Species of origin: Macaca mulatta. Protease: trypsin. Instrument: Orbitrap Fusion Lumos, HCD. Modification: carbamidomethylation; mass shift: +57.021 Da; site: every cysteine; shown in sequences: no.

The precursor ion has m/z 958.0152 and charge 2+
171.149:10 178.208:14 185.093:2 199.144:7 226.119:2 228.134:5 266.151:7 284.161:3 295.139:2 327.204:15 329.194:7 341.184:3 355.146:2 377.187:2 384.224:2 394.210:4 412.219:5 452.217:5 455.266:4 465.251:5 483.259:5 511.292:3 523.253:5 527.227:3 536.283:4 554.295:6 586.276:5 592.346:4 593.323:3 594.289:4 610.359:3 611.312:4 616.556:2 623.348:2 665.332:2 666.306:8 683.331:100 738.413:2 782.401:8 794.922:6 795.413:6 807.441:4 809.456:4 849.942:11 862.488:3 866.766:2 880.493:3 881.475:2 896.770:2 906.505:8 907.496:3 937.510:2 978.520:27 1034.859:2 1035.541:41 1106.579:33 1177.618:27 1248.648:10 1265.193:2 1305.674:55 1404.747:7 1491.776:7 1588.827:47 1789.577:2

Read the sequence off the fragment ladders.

The precursor at m/z 958.0152, charge 2+, has a neutral mass of 1914.016 Da.

In the y series, reading runs from the C-terminus and begins at water plus a proton (19.018):
y? 329.194: +310.176 = a gap, left open
y? 586.276: +257.082 = a mass that would fit C(+57.02) + P, or E + Q
y? 683.331: +97.055 = P
y? 782.401: +99.070 = V
y? 881.475: +99.074 = V
y? 978.520: +97.045 = P
y? 1035.541: +57.021 = G
y? 1106.579: +71.038 = A
y? 1177.618: +71.039 = A
y? 1248.648: +71.030 = A
y? 1305.674: +57.026 = G
y? 1404.747: +99.073 = V
y? 1491.776: +87.029 = S
y? 1588.827: +97.051 = P
What is left from the last y ion to MH+: 326.20 = a gap, left open

b ladder as read from the N-terminus, with a proton (1.007) as the base:
b2 199.144: +198.137 = a mass that would fit V + V
b3 327.204: +128.060 = Q
b5 511.292: +184.088 = a mass that would fit P + S
b6 610.359: +99.067 = V
b? 738.413: +128.054 = a mass that would fit Q, or A + G
b? 809.456: +71.043 = A
b? 880.493: +71.037 = A
b? 937.510: +57.017 = G

These singly charged ions give only part of the sequence: {198.137}QPSVGAAAGPVVP{257.082}{310.176}.

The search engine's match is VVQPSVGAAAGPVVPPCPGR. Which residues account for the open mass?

VV accounts for the 198.137 gap (calc. 198.137).
PC[Carbamidomethyl] accounts for the 257.082 gap (calc. 257.083).
PGR accounts for the 310.176 gap (calc. 310.175).
Peptide mass: 1914.015 Da (calculated).

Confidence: 0.99
Peak labels: a2 171.149; PS internal 185.093; b2 199.144; QP internal 226.119; VQ internal 228.134; PSV-H2O internal 266.151; PSV internal 284.161; b3 327.204; y3 329.194; PSVG internal 341.184; PPC internal 355.146; VQPS internal 412.219; PSVGAA internal 483.259; b5 511.292; y5 586.276; b6-H2O 592.346; b6-NH3 593.323; b6 610.359; y6-NH3 666.306; y6 683.331; b8 738.413; y7 782.401; y17 2+ 794.922; b9 809.456; y18-H2O 2+ 849.942; b10-H2O 862.488; b10 880.493; y8 881.475; b11 937.510; y9 978.520; y10 1035.541; y11 1106.579; y12 1177.618; y13 1248.648; y14 1305.674; y15 1404.747; y16 1491.776; y17 1588.827